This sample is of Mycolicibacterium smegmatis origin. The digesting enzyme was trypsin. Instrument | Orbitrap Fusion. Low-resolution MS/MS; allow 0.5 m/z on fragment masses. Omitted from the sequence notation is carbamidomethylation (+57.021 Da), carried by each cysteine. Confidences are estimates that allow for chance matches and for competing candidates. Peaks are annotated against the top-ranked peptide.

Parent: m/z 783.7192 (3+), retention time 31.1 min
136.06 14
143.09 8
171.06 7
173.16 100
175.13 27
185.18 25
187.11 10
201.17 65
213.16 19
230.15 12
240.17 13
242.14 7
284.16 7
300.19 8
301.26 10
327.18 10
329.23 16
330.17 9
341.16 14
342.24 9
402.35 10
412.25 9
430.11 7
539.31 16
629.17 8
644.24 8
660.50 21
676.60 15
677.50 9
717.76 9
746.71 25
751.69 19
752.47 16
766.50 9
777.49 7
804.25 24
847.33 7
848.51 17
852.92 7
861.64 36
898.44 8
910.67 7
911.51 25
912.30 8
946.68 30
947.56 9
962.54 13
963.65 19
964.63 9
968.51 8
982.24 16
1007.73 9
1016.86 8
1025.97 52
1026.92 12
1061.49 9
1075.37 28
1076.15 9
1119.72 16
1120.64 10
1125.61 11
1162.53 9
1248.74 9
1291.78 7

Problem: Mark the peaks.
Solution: y1+ +R (175.13), y3+ +VK (402.35), y4+ +H (539.31), y5+ +H (676.60), y6+ +T (777.49), y7+ +A (848.51), y8+ +D (963.65), y10+ +GV (1119.72), y11+ +E (1248.74), y12++ +A (660.50), y13++ +D (717.76), y14++ +G (746.71), y15++ +D (804.25), y16++ +D (861.64), y18++ +AV (946.68), y19++ +A (982.24), y20++ +S (1025.97), y21++ +V (1075.37), b2+ +TV (201.17), b3+ +V (300.19), b16++ (751.69), a2+ (173.16), b14++ or b20-H2O+++ (644.24), y5+ M+1 (677.50), y8+ M+1 (964.63), y10+ M+1 (1120.64)

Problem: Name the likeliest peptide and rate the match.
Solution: TVVSAAVDDGDAEGVDATHHVKR
Estimated confidence: 0.99
Other possibilities: none in contention

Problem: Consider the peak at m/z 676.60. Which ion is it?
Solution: The ion y5+ gives the peak at m/z 676.60; it corresponds to the last 5 residues (HHVKR), charge 1+.

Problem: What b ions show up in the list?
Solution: b2, b3 and b16.